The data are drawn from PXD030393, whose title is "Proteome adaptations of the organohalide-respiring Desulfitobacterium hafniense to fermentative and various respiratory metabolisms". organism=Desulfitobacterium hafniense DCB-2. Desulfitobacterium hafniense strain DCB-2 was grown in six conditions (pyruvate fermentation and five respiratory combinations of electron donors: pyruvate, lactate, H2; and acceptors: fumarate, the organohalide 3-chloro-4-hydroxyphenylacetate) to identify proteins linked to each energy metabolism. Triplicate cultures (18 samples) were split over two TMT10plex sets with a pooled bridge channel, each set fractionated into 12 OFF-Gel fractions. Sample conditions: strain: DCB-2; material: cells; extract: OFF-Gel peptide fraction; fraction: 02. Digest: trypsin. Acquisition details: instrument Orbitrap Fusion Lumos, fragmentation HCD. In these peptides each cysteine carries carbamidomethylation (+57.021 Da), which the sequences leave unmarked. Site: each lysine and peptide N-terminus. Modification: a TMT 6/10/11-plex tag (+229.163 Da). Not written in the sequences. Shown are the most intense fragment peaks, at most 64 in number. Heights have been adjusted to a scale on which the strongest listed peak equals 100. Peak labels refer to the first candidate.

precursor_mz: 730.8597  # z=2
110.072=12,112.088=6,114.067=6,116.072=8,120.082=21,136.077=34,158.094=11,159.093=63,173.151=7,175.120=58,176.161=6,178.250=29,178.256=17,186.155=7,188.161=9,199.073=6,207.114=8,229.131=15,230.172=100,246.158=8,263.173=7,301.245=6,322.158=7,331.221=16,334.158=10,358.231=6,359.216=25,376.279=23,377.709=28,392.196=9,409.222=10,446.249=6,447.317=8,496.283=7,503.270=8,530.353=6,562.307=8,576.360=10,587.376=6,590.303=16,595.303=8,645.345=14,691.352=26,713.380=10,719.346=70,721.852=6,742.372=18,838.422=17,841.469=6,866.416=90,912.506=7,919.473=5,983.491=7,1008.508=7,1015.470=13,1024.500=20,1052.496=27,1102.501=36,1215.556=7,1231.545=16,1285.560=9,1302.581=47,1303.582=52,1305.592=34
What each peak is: {"175.120": "y1+", "246.158": "y2+", "409.222": "y3+", "595.303": "y4+", "742.372": "y5+", "1015.470": "y8+", "1102.501": "y9+", "359.216": "b1+", "446.249": "b2+", "503.270": "b3+", "590.303": "b4+", "719.346": "b5+", "866.416": "b6+", "1052.496": "b7+", "1215.556": "b8+", "158.094": "y1-NH3+", "229.131": "y2-NH3+", "392.196": "y3-NH3+", "331.221": "a1+", "562.307": "a4+", "691.352": "a5+", "838.422": "a6+", "1024.500": "a7+", "721.852": "p-H2O++", "334.158": "internal FW", "112.088": "Imm-R-NH3", "120.082": "Imm-F", "136.077": "Imm-Y", "159.093": "Imm-W", "230.172": "tag ion"}
Suggested sequence: ESGSEFWYAR [confident, 99%]
PTMs: only the fixed ones
Chemical formula: C64[13C]4H94N15[15N]O20
Precursor error: +7.8 ppm
Matched intensity: 63%
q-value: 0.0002
Source protein: DNA-damage-inducible protein D (Dhaf_4089, B8FT82)
Protein's organism: Desulfitobacterium hafniense
Stretches of unproven order: none